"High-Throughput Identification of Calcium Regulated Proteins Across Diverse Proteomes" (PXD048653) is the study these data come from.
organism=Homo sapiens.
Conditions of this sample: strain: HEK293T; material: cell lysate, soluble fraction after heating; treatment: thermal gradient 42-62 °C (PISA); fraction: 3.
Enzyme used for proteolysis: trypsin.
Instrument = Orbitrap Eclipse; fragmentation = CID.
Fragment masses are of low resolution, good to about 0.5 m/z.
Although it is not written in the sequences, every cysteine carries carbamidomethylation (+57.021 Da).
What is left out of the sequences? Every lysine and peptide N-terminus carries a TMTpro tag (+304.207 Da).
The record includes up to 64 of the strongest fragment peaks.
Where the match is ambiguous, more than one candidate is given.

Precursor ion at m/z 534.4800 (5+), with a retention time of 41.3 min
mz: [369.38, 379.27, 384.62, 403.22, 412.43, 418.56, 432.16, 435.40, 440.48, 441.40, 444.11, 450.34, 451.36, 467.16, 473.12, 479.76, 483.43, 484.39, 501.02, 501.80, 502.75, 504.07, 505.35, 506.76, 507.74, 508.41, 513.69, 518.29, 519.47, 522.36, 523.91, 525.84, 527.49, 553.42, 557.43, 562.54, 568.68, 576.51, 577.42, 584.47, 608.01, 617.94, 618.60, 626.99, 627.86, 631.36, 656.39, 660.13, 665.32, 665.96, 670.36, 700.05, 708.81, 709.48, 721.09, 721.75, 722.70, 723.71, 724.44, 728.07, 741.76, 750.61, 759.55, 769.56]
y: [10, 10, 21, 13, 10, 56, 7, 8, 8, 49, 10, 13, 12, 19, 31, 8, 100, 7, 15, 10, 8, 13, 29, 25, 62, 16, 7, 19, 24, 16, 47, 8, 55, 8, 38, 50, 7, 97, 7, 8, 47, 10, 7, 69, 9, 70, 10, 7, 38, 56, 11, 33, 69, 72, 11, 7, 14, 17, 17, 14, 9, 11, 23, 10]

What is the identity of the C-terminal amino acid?
R (arginine).

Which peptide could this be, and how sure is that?
1. KVEWTSDTVDNEHMGRR (prob. 0.99)

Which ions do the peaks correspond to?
{"483.43": "b3^2+", "576.51": "b4^2+", "626.99": "b5^2+", "708.81": "y12^2+", "507.74": "y8^2+", "608.01": "y10^2+", "557.43": "y9^2+", "665.32": "y11^2+", "473.12": "y12^3+", "519.47": "y4", "759.55": "y13^2+", "728.07": "b7^2+", "369.38": "b1^2+", "656.39": "y5", "568.68": "y14^3+"}

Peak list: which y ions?
y4, y5, y8, y9, y10, y11, y12, y13 and y14.

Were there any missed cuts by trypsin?
Missed sites: 2, after K1 and R16.

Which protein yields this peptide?
E3 ubiquitin-protein ligase PPP1R11 (PPP1R11, O60927), residues 40 to 56.

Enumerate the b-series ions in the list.
b1, b3, b4, b5 and b7.